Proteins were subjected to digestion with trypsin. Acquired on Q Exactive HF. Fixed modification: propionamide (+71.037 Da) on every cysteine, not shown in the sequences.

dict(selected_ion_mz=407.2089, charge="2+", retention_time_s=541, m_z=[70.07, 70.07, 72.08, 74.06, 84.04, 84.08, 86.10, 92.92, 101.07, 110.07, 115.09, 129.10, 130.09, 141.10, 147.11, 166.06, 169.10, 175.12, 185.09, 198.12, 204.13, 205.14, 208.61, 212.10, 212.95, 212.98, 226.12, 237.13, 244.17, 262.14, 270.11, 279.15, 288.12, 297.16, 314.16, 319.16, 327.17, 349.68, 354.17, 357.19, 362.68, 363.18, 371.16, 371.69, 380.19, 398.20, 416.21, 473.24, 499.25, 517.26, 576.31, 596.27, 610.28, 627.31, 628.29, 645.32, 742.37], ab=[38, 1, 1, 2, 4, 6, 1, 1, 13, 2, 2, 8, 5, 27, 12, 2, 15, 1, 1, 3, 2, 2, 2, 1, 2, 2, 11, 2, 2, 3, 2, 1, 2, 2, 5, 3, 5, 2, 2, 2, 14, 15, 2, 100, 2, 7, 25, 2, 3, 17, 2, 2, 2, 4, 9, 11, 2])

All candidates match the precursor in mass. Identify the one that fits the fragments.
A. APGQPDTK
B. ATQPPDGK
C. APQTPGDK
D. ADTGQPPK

(C)
b and y ions matched in the spectrum: 7 for A, 9 for B, 12 for C and 5 for D.

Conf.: confident
Fragment assignments: 70.07 imm(P); 74.06 imm(T); 84.04 imm(Q-NH3); 84.08 imm(K-NH3); 101.07 imm(Q); 129.10 y1-H2O+; 130.09 y1-NH3+; 141.10 a2+; 147.11 y1+; 169.10 b2+; 198.12 PQ-CO internal; 208.61 y4++; 226.12 PQ internal; 262.14 y2+; 270.11 PGD internal; 279.15 b3-H2O+; 297.16 b3+; 314.16 y6-H2O++; 319.16 y3+; 327.17 PQT internal; 362.68 y7-H2O++; 363.18 y7-NH3++; 371.16 TPGD internal; 371.69 y7++; 380.19 b4-H2O+; 398.20 b4+; 416.21 y4+; 499.25 y5-H2O+; 517.26 y5+; 596.27 PQTPGD internal; 627.31 y6-H2O+; 628.29 y6-NH3+; 645.32 y6+; 742.37 y7+